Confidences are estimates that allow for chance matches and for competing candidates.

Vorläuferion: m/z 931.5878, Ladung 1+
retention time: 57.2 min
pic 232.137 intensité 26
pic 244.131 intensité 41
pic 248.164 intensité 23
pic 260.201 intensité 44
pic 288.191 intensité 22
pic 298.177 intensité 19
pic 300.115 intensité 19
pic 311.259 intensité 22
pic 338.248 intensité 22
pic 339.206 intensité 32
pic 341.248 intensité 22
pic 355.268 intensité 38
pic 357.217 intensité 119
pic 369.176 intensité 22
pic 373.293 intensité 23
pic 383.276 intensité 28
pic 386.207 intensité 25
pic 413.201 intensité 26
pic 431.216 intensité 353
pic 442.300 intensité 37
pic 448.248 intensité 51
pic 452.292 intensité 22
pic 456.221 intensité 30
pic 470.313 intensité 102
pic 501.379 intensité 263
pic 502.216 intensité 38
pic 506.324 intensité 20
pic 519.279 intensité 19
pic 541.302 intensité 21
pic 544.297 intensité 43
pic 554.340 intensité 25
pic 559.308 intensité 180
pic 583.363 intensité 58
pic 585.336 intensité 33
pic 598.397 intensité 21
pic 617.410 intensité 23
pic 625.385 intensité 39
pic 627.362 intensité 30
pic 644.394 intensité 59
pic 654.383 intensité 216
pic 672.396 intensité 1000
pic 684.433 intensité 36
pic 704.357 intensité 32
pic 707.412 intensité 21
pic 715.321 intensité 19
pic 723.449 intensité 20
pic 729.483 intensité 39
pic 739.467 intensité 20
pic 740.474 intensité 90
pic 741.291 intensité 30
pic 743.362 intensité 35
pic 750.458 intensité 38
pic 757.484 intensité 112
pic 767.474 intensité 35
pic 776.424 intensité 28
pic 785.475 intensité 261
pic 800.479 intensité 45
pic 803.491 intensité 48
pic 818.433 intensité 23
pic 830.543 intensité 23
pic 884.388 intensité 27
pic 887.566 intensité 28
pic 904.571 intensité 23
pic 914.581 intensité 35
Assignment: TTLDKLLK, very high
Chemical formula: C42H78N10O13; Organism: Homo sapiens; Neutral mass: 930.581 Da
Fragment matches: 260.201 = y2; 373.293 = y3; 501.379 = y4; 729.483 = y6; 830.543 = y7; 431.216 = b4; 559.308 = b5; 672.396 = b6; 785.475 = b7; 355.268 = y3-H2O; 598.397 = y5-H2O; 413.201 = b4-H2O; 541.302 = b5-H2O; 654.383 = b6-H2O; 767.474 = b7-H2O; 288.191 = a3; 644.394 = a6; 757.484 = a7; 914.581 = p-NH3; 244.131 = int DK; 357.217 = int LDK

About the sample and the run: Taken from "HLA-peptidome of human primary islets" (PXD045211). The origin of the sample is Homo sapiens. Conditions of this sample: material: pancreatic islets; clinical group: non-diabetic donor; treatment: none (untreated); extract: HLA class I-bound peptides (W6/32 immunoprecipitation). Sample preparation did not include digestion with a protease. Run on timsTOF SCP.